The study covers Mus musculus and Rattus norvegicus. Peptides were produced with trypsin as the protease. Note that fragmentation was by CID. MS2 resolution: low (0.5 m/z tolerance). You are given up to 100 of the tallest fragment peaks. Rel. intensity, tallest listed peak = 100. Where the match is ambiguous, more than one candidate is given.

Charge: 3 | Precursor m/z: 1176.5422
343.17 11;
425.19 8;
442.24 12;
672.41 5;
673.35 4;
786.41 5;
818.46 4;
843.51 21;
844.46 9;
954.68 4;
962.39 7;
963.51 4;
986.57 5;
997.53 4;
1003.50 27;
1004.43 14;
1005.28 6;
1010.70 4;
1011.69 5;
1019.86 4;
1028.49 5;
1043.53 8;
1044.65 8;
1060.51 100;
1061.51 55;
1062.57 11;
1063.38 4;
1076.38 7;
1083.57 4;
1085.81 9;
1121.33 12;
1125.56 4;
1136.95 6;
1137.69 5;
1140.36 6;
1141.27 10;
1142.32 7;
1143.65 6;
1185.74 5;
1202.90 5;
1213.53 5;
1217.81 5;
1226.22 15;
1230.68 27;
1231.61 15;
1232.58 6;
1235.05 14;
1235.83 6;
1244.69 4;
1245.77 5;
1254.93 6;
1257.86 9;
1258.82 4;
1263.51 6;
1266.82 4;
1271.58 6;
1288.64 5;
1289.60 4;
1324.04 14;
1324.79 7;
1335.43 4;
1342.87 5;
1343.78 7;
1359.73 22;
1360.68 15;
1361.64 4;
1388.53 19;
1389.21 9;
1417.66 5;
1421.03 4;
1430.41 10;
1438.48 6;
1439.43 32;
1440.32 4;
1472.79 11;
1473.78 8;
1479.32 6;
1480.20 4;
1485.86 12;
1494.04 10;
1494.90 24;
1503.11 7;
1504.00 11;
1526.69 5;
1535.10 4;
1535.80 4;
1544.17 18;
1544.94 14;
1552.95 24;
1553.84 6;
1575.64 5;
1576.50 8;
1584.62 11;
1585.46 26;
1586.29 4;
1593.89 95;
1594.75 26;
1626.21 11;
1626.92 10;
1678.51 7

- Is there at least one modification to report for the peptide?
  Yes. Modification list: oxidation on M3 and carbamidomethylation on C23.

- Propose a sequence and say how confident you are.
  - NYM(ox)VQTEDQYGFIHEALLEAVGC(cam)GNTEVPAR: almost certain, 99%

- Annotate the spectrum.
  y3 343.17, b3 425.19, y4 442.24, y6 672.41, y7 786.41, y8 843.51, y8 iso1 844.46, b8 997.53, y9 1003.50, y9 iso1 1004.43, b17 2+ 1028.49, y10-NH3 1043.53, y10 1060.51, y10 iso1 1061.51, b9 1125.56, y12 1230.68, y12 iso1 1231.61, b21 2+ 1235.05, b10-NH3 1271.58, b10 1288.64, b10 iso1 1289.60, y24 2+ 1324.04, y13 1359.73, y13 iso1 1360.68, y25 2+ 1388.53, y14 1472.79, y14 iso1 1473.78, b26 2+ 1479.32, y29 2+ 1626.21

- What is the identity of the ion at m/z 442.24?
  At m/z 442.24: y4, corresponding to the last 4 residues (VPAR), charge 1+.

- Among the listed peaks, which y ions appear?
  y3, y4, y6, y7, y8, y9, y10, y12, y13, y14, y24, y25 and y29.